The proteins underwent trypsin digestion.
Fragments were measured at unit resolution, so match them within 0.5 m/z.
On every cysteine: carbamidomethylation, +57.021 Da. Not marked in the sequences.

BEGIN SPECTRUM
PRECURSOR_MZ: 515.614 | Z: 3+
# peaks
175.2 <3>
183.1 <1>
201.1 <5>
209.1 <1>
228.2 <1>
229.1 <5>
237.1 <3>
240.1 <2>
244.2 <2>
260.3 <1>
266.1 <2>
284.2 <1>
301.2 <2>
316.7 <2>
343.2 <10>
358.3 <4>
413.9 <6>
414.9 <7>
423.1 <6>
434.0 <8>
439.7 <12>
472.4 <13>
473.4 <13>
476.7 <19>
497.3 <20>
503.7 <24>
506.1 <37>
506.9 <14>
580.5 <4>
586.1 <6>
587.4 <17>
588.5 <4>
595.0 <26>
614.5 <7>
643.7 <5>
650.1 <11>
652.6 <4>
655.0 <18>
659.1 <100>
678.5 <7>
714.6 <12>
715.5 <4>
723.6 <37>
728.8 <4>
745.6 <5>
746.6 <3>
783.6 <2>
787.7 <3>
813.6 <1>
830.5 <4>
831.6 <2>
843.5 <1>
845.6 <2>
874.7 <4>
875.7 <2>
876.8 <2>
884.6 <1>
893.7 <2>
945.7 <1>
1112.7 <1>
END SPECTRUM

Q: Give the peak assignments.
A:
175.2	y1
472.4	y4
587.4	y5
358.3	y6++
423.1	y7++
945.7	y8
595.0	y10++
659.1	y11++
439.7	y11+++
723.6	y12++
229.1	b2
830.5	b7
650.1	y11-H2O++
714.6	y12-H2O++
434.0	y11-H2O+++ or y11-NH3+++
588.5	y5 iso1
831.6	b7 iso1

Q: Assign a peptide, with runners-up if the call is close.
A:
#1 VEKNETEKDALIR	near certain

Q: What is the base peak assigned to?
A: The signal at m/z 659.1 is annotated y11++: the last 11 residues (KNETEKDALIR), charge 2+.

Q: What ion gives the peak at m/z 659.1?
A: For m/z 659.1, the assignment is y11++: the last 11 residues (KNETEKDALIR), charge 2+.

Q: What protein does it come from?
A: 8-oxo-dGTP diphosphatase (NWMN_2387, A0A0H3KAH9), residues 40 to 52.

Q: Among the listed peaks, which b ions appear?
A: b2 and b7.